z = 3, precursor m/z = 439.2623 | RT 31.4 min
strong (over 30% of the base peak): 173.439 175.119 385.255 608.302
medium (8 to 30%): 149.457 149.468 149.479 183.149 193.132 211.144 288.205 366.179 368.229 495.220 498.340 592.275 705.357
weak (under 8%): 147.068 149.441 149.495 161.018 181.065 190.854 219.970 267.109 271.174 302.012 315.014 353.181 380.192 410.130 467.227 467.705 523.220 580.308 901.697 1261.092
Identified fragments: 385.255 -> y3; 608.302 -> b5; 175.119 -> y1; 495.220 -> b4; 498.340 -> y4; 183.149 -> internal LP-CO; 288.205 -> y2; 705.357 -> b6; 193.132 -> y3^2; 366.179 -> b3; 368.229 -> y3-NH3; 211.144 -> internal LP; 380.192 -> internal HEL; 353.181 -> b6^2; 267.109 -> internal HE; 467.227 -> a4; 580.308 -> a5; 271.174 -> y2-NH3
Possible sequences:
#1 IDHELPLIPLR - 99%
Mods: none
Molecular formula: C61H102N16O16
Observed mass: 1314.765 Da
Order not shown by the fragments: I1-H3

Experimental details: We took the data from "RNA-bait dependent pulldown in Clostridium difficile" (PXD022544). The sample material stems from Clostridioides difficile 630. Experimental condition: strain: 630; material: cell lysate; extract: RNA-bait pull-down eluate (streptavidin beads). The protein sample was treated with trypsin for digestion. Spectra were acquired by HCD fragmentation; the instrument was Orbitrap Fusion.